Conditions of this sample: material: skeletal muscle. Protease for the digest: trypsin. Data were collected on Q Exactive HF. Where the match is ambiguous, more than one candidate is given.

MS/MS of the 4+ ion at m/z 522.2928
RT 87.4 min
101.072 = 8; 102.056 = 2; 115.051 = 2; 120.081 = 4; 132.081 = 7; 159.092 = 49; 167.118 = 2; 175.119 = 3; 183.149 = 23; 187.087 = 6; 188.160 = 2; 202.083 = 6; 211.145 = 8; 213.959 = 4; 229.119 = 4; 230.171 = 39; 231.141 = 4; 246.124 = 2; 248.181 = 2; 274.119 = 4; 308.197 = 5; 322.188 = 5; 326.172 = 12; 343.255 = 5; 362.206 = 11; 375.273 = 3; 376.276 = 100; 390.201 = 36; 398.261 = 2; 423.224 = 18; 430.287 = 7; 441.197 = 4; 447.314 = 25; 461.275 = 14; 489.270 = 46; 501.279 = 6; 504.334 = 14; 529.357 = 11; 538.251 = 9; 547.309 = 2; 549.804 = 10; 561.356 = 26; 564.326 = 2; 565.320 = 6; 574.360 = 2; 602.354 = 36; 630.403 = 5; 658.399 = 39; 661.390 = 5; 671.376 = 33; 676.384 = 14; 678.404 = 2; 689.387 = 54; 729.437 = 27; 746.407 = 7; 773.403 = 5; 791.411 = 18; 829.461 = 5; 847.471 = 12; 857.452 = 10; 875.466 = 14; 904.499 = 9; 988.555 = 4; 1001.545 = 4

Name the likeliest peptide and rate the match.
[TMT6plex]-C[Carbamidomethyl]VLSWLPPLDDGGAK[TMT6plex]
Estimated confidence: very strong
Other possibilities: n/a

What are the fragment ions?
376.276 = y1, 447.314 = y2, 504.334 = y3, 561.356 = y4, 676.384 = y5, 791.411 = y6, 904.499 = y7, 1001.545 = y8, 501.279 = y8^2+, 549.804 = y9^2+, 390.201 = b1, 489.270 = b2, 602.354 = b3, 689.387 = b4, 875.466 = b5, 988.555 = b6, 430.287 = y2-17, 773.403 = y6-18, 671.376 = b4-18, 857.452 = b5-18, 362.206 = a1, 461.275 = a2, 574.360 = a3, 661.390 = a4, 847.471 = a5, 115.051 = internal GG, 183.149 = internal LP-28, 211.145 = internal LP, 229.119 = internal LD, 246.124 = internal SW-28, 274.119 = internal SW, 308.197 = internal LPP, 326.172 = internal PLD, 423.224 = internal PPLD, 441.197 = internal PLDD, 538.251 = internal PPLDD, 159.092 = imm W, 230.171 = intact tag

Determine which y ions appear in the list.
y1, y2, y3, y4, y5, y6, y7, y8 and y9.

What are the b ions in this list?
b1, b2, b3, b4, b5 and b6.

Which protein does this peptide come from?
Titin (Ttn, A2ASS6), residues 23361 to 23375.

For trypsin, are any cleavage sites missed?
No missed cleavages.